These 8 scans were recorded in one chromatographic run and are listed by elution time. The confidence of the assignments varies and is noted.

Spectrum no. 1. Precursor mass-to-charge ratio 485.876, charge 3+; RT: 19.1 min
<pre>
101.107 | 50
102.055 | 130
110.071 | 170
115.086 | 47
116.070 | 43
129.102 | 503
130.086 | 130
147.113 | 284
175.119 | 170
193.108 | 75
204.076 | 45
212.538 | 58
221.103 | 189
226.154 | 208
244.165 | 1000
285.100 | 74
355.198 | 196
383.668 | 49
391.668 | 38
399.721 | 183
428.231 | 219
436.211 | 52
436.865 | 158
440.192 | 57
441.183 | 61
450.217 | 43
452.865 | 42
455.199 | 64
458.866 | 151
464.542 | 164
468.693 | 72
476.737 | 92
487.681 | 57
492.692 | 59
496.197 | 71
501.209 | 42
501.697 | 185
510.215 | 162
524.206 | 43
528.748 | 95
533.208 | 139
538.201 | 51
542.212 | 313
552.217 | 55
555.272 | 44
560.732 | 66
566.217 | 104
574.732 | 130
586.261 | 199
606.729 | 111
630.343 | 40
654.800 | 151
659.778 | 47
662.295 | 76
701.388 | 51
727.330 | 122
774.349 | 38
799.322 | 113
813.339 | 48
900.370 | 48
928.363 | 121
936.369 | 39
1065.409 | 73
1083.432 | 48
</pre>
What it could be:
  M[Oxidation]HDSH[Carbamidomethyl]LSSDEPK: 0.60
  M[Oxidation]HD[Carbamidomethyl]SHLSSDEPK: 0.05
Positional isomers that this scan does not fully resolve.
Fragment annotation (top candidate): 101.107 -> immonium K, 102.055 -> immonium E, 110.071 -> immonium H, 129.102 -> y1-H2O, 130.086 -> y1-NH3, 147.113 -> y1, 221.103 -> b2-CH4SO, 226.154 -> y2-H2O, 244.165 -> y2, 285.100 -> b2, 355.198 -> y3-H2O, 436.865 -> y11(3+), 441.183 -> b7(2+), 464.542 -> parent-CH4SO(3+), 528.748 -> y9(2+), 533.208 -> b9-H2O(2+), 542.212 -> b9(2+), 586.261 -> y10(2+), 606.729 -> b10(2+), 654.800 -> y11(2+), 662.295 -> y6, 1065.409 -> b9-H2O, 1083.432 -> b9

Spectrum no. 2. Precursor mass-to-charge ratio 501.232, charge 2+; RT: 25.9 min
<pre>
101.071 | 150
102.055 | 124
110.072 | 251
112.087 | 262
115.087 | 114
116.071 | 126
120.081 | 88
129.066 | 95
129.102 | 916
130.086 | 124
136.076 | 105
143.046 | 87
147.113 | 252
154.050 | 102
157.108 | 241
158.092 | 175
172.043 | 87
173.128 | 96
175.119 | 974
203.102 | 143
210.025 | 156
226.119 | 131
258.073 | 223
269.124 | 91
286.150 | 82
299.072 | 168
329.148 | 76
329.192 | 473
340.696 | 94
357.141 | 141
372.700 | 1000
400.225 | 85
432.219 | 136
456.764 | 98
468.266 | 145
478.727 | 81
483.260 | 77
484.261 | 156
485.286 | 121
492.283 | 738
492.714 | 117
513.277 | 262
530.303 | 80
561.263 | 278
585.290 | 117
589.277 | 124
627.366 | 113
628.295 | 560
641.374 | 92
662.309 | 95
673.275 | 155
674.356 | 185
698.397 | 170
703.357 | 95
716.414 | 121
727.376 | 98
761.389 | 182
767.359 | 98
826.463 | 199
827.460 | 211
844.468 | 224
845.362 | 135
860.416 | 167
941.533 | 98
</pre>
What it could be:
  [Formyl]-NDVC[Carbamidomethyl]RPGR: 0.85
Explained intensity: 38%
Bonds covered: 6 of 7
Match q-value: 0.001
Species: Mus musculus
Fragment annotation: 112.087 -> immonium R-NH3, 143.046 -> b1, 157.108 -> y1-H2O, 158.092 -> y1-NH3, 175.119 -> y1, 258.073 -> b2, 329.148 -> a3, 329.192 -> y3, 357.141 -> b3, 372.700 -> y6(2+), 468.266 -> y4-NH3, 485.286 -> y4, 492.714 -> parent-NH3(2+), 628.295 -> y5-NH3, 673.275 -> b5, 727.376 -> y6-NH3

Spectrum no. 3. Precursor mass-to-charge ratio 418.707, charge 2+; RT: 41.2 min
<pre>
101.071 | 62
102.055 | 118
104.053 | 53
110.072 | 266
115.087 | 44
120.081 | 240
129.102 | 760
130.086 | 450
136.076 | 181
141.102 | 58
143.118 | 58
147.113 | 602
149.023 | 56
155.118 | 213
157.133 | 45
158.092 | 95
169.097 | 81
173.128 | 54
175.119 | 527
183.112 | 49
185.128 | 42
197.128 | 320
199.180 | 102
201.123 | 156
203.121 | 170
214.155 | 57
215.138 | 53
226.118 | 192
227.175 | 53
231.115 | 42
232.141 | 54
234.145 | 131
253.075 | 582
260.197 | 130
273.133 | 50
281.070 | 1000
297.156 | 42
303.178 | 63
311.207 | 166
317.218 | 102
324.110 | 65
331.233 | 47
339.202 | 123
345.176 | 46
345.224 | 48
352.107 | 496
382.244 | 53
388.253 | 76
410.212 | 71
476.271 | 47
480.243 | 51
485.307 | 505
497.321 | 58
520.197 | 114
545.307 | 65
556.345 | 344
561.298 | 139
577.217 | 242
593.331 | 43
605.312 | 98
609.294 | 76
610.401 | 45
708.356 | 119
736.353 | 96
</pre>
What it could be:
  C[Pyro-carbamidomethyl]HAPAGLK: 0.75
Fragment annotation: 110.072 -> immonium H, 129.102 -> y1-H2O, 130.086 -> y1-NH3, 141.102 -> internal AP-CO, 147.113 -> y1, 169.097 -> internal AP, 226.118 -> internal PAG, 253.075 -> a2, 260.197 -> y2, 281.070 -> b2, 297.156 -> internal APAG, 317.218 -> y3, 324.110 -> a3, 339.202 -> internal PAGL, 352.107 -> b3, 388.253 -> y4, 485.307 -> y5, 520.197 -> b5, 556.345 -> y6, 577.217 -> b6

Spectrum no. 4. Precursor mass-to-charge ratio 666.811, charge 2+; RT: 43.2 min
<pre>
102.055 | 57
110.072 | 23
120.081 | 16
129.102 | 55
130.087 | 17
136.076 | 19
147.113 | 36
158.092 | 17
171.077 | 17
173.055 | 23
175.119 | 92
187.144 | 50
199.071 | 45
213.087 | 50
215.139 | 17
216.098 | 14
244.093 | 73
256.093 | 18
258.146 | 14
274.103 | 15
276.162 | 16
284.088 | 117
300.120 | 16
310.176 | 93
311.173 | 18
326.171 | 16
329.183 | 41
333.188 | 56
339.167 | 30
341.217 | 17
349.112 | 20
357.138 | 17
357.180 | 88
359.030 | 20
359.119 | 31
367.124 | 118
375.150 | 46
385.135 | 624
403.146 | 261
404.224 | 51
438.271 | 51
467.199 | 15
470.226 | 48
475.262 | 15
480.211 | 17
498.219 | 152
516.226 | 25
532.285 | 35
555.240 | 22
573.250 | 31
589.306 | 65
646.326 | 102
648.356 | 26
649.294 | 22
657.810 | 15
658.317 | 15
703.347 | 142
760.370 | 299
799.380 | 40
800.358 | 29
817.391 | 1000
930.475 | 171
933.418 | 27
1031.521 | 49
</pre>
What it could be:
  [Formyl]-GSETLGGGGGGAAGTR: 0.70
  GS[Formyl]ETLGGGGGGAAGTR: 0.15
Positional isomers that this scan does not fully resolve.
Species: Mus musculus
Fragment annotation (top candidate): 102.055 -> immonium E, 158.092 -> y1-NH3, 173.055 -> b2, 175.119 -> y1, 187.144 -> internal TL-CO, 215.139 -> internal TL, 274.103 -> a3, 284.088 -> b3-H2O, 329.183 -> internal TLGG, 333.188 -> y3, 375.150 -> a4, 385.135 -> b4-H2O, 403.146 -> b4, 404.224 -> y4, 475.262 -> y5, 498.219 -> b5-H2O, 516.226 -> b5, 532.285 -> y6, 555.240 -> b6-H2O, 573.250 -> b6, 589.306 -> y7, 646.326 -> y8, 657.810 -> parent-H2O(2+), 658.317 -> parent-H2O(2+) iso1, 703.347 -> y9, 760.370 -> y10, 799.380 -> y11-H2O, 800.358 -> y11-NH3, 817.391 -> y11, 930.475 -> y12, 1031.521 -> y13

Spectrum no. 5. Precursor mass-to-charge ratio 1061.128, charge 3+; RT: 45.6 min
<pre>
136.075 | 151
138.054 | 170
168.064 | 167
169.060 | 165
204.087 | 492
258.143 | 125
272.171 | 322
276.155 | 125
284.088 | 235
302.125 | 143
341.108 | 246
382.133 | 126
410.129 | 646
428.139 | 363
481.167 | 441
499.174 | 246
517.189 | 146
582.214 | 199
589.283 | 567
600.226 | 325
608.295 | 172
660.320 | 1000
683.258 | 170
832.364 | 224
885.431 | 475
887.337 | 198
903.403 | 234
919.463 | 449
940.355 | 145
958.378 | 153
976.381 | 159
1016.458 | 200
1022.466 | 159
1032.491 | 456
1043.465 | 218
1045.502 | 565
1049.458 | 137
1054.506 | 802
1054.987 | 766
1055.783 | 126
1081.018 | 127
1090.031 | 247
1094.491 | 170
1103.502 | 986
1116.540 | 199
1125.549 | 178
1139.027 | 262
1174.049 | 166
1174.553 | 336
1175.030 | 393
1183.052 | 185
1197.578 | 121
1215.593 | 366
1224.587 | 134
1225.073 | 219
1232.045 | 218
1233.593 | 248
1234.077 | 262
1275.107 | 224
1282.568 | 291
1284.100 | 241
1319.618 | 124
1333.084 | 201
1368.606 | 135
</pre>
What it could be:
  EGDGSATTDAAPATS[Phospho]PKAEEPSKAGDAPSEEK: 0.80
  EGDGSATTDAAPAT[Phospho]SPKAEEPSKAGDAPSEEK: 0.05
Positional isomers that this scan does not fully resolve.
Species: Mus musculus
Fragment annotation (top candidate): 169.060 -> b2-H2O, 258.143 -> y2-H2O, 276.155 -> y2, 284.088 -> b3-H2O, 341.108 -> b4-H2O, 428.139 -> b5-H2O, 499.174 -> b6-H2O, 517.189 -> b6, 589.283 -> y5, 600.226 -> b7-H2O, 608.295 -> y12(2+), 660.320 -> y6, 832.364 -> y8, 885.431 -> y17(2+), 887.337 -> b10-H2O, 903.403 -> y9, 958.378 -> b11-H2O, 976.381 -> b11, 1054.506 -> y21-H3PO4(2+), 1054.987 -> y20(2+), 1090.031 -> y22-H3PO4(2+), 1094.491 -> y21-H2O(2+), 1103.502 -> y21(2+), 1125.549 -> y23-H3PO4(2+), 1139.027 -> y22(2+), 1174.553 -> y23(2+), 1183.052 -> y24-H3PO4(2+), 1197.578 -> y12-H2O, 1215.593 -> y12, 1232.045 -> y24(2+), 1233.593 -> y25-H3PO4(2+), 1282.568 -> y25(2+), 1284.100 -> y26-H3PO4(2+), 1319.618 -> y27-H3PO4(2+), 1333.084 -> y26(2+), 1368.606 -> y27(2+)

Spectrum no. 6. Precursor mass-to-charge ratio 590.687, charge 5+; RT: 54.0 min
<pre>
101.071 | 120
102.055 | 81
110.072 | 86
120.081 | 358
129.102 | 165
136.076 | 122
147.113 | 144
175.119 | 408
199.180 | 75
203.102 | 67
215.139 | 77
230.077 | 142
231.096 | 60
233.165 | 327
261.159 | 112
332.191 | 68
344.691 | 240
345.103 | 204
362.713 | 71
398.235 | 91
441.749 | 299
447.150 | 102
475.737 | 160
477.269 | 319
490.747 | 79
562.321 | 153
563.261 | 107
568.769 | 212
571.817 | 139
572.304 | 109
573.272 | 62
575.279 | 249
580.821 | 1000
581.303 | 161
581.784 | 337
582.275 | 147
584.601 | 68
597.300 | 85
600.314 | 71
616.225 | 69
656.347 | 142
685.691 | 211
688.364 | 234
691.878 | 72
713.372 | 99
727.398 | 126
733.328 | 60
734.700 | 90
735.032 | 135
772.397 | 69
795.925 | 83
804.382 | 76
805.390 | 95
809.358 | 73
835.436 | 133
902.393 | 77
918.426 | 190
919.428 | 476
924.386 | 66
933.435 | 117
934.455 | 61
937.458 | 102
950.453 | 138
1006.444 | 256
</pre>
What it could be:
  QSSDSELM[Oxidation]AQQHHAASTGLASAAGPARPR picked at isotope +1: 0.80
  QSSDSELMAQQH[Oxidation]HAASTGLASAAGPARPR picked at isotope +1: 0.05
Positional isomers that this scan does not fully resolve.
Species: Mus musculus
Fragment annotation (top candidate): 101.071 -> a1, 102.055 -> immonium E, 110.072 -> immonium H, 175.119 -> y1, 362.713 -> y7(2+), 398.235 -> y8(2+), 441.749 -> y9(2+), 477.269 -> y10(2+), 562.321 -> y12(2+), 616.225 -> b6-H2O, 685.691 -> y21(3+), 691.878 -> y15(2+), 727.398 -> y16(2+), 734.700 -> y22(3+), 735.032 -> y22(3+) iso1, 772.397 -> y23(3+), 795.925 -> y17(2+)

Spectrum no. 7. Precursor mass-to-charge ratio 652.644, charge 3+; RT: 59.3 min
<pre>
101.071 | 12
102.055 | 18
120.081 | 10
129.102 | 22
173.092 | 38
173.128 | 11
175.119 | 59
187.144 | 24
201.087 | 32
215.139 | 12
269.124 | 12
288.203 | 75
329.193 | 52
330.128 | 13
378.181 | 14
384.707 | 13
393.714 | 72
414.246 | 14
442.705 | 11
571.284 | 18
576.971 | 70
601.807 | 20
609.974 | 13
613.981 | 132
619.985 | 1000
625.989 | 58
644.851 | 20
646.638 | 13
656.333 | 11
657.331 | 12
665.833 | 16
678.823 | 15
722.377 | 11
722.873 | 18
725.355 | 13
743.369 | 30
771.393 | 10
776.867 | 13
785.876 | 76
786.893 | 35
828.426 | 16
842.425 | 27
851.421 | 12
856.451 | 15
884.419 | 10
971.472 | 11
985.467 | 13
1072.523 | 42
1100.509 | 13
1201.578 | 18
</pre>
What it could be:
  EREIQSITDESRGS[Phospho]IR: 0.70
  EREIQSITDES[Phospho]RGSIR: 0.30
Positional isomers that this scan does not fully resolve.
Species: Mus musculus
Fragment annotation (top candidate): 101.071 -> immonium Q, 102.055 -> a1, 175.119 -> y1, 187.144 -> internal IT-CO, 215.139 -> internal IT, 269.124 -> b2-NH3, 288.203 -> y2, 329.193 -> y6-H3PO4(2+), 378.181 -> y6(2+), 393.714 -> y7-H3PO4(2+), 414.246 -> y4-H3PO4, 442.705 -> y7(2+), 601.807 -> y11-H3PO4(2+), 619.985 -> parent-H3PO4(3+), 646.638 -> parent-H2O(3+), 656.333 -> b5, 665.833 -> y12-H3PO4(2+), 722.377 -> y13-H3PO4(2+), 722.873 -> y13-H3PO4(2+) iso1, 725.355 -> b6-H2O, 743.369 -> b6, 785.876 -> b14-H3PO4(2+), 786.893 -> y14-H3PO4(2+), 842.425 -> b15-H3PO4(2+), 856.451 -> b7, 1072.523 -> b9, 1201.578 -> b10

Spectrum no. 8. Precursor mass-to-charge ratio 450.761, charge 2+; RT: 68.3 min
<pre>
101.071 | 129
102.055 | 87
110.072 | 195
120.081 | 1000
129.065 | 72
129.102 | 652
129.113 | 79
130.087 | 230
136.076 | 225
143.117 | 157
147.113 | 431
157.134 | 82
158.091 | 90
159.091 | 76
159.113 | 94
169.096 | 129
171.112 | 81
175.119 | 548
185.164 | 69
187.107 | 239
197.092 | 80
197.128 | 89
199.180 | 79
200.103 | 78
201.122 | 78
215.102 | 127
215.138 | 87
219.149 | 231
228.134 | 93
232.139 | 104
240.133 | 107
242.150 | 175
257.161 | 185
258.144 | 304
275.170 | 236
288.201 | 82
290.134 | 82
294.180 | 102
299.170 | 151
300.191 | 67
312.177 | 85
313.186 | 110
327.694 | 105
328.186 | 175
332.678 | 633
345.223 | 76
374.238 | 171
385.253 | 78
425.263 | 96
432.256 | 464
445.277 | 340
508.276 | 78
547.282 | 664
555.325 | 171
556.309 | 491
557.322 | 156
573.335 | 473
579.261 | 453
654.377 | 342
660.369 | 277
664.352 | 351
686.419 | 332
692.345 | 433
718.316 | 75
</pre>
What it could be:
  [Formyl]-SVLQAVQK: 0.60
  [Formyl]-SVIQAVQK: 0.25
  S[Formyl]VLQAVQK: 0.05
Fragment annotation (top candidate): 101.071 -> immonium Q, 129.102 -> y1-H2O, 130.087 -> y1-NH3, 147.113 -> y1, 187.107 -> a2, 197.092 -> b2-H2O, 215.102 -> b2, 257.161 -> y2-H2O, 258.144 -> y2-NH3, 275.170 -> y2, 299.170 -> internal QAV, 300.191 -> a3, 313.186 -> internal LQA, 328.186 -> b3, 374.238 -> y3, 445.277 -> y4, 556.309 -> y5-NH3, 573.335 -> y5, 686.419 -> y6

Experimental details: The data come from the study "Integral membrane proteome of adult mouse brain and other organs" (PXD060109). The sample material stems from Mus musculus. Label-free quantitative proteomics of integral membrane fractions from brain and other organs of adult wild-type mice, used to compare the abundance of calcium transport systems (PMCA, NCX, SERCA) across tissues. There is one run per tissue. Recorded for this sample: genotype: wild type; material: forebrain; extract: integral membrane fraction (carbonate-extracted); time: adult. Proteolysis was carried out with trypsin.